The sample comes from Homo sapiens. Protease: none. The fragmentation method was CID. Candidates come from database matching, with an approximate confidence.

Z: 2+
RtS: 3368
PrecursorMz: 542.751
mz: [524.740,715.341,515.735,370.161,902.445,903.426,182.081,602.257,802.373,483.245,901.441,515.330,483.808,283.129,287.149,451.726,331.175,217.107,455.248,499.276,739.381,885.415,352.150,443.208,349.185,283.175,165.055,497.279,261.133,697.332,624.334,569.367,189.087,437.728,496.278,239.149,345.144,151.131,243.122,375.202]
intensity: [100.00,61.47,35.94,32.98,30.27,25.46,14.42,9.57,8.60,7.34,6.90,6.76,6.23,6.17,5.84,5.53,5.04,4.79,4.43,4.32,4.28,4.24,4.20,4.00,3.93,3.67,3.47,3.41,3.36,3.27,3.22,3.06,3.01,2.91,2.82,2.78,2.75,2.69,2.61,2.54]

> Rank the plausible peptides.
EPNNFISTY (confidence 99%)

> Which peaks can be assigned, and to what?
715.341: b6 | 370.161: y3 | 903.426: b8 | 182.081: y1 | 602.257: b5 | 802.373: b7 | 483.245: y4 | 283.129: y2 | 885.415: b8-18 | 352.150: y3-18 | 697.332: b6-18 | 375.202: internal NFI

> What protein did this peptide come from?
Ribonuclease P protein subunit p40 (RPP40, O75818), residues 256 to 264.